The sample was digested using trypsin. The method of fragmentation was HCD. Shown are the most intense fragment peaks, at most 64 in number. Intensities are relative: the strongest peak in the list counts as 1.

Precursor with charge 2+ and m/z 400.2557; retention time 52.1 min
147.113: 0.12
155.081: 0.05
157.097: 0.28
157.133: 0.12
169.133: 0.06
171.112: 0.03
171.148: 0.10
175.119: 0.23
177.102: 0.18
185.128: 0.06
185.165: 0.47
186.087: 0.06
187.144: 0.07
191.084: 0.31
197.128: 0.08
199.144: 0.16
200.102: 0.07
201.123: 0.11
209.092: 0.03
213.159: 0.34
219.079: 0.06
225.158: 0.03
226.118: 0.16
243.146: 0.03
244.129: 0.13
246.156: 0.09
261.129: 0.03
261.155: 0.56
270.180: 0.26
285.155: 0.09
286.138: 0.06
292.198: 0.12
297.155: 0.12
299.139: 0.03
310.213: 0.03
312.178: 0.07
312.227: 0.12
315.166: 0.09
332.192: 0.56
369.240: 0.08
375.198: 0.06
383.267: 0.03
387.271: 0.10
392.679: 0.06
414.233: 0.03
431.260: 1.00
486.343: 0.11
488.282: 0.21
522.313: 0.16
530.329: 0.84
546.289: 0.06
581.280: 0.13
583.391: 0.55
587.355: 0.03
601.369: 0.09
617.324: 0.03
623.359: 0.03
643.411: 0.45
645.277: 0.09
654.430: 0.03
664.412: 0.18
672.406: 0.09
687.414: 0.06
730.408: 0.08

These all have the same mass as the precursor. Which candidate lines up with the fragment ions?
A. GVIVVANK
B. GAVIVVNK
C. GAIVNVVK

Answer: A, GVIVVANK. Ion matches (b and y): 8 for A, 2 for B and 1 for C.

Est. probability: 0.99
Interpreted peaks:
147.11  y1
157.10  b2
171.11  internal VA
171.15  internal VV-CO
185.17  internal VI-CO
186.09  internal AN
199.14  internal VV
213.16  internal VI
243.15  y2-H2O
244.13  y2-NH3
261.16  y2
270.18  b3
285.16  internal VAN
312.23  internal VIV
315.17  y3-NH3
332.19  y3
383.27  internal IVVA
414.23  y4-NH3
431.26  y4
530.33  y5
643.41  y6